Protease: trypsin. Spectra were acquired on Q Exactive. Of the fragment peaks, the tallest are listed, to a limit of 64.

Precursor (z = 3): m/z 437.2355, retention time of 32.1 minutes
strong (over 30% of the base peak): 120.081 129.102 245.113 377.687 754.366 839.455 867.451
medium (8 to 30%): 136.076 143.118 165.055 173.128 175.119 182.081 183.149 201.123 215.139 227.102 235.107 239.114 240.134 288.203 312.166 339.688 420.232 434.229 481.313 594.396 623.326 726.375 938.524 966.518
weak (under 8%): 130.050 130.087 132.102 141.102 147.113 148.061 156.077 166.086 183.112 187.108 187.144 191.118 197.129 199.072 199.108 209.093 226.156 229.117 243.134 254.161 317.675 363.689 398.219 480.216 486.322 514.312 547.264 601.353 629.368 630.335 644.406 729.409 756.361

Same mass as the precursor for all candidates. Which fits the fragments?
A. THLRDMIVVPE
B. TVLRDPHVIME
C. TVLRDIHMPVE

THLRDMIVVPE, labeled A. Matched fragment ions of the b and y series: 10 for A, 2 for B and 3 for C.

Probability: 0.99
Peak assignments:
y1-H2O: 130.05
y1: 148.06
y2-H2O: 227.10
b2: 239.11
y2: 245.11
b5++: 312.17
b6++: 377.69
b7++: 434.23
b5: 623.33
a6: 726.38
b6: 754.37
a7: 839.46
b7: 867.45
a8: 938.52
b8: 966.52